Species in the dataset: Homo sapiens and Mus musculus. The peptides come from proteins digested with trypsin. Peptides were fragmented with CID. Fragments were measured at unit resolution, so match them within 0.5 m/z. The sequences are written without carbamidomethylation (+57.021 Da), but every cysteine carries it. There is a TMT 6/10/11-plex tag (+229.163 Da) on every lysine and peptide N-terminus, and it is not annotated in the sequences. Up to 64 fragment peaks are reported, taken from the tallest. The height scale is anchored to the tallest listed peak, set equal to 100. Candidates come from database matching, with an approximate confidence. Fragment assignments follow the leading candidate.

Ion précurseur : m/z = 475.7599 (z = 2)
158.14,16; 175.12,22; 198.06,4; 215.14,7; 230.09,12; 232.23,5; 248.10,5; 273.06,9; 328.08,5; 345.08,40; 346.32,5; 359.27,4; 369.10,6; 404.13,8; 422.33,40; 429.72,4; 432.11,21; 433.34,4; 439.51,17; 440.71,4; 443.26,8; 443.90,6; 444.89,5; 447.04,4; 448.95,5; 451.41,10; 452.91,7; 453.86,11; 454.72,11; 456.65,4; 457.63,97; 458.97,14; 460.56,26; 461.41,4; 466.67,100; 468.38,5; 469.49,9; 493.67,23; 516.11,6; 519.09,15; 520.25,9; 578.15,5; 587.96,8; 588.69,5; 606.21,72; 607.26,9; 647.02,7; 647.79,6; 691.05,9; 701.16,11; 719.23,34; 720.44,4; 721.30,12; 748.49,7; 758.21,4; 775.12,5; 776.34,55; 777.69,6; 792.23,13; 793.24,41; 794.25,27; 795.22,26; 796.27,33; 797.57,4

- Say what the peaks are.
  175.12 y1; 328.08 y3-NH3; 345.08 y3 or b1; 404.13 a2; 432.11 b2 or y4; 466.67 precursor-H2O^2; 519.09 b3 or y5; 578.15 a4; 606.21 y6; 607.26 y6 iso1; 701.16 b5-H2O; 719.23 b5; 758.21 b6-H2O; 776.34 b6

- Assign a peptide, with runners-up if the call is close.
  DSSSLGR, probability 95%

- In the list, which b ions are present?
  b5 and b6.

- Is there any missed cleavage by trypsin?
  It has none.

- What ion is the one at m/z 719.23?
  Peak m/z 719.23 -> b5: the first 5 residues (DSSSL), charge 1+.

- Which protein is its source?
  AP-3 complex subunit mu-2 (AP3M2, P53677, Homo sapiens), residues 284 to 290; the same sequence is also encoded elsewhere (other genes: 1).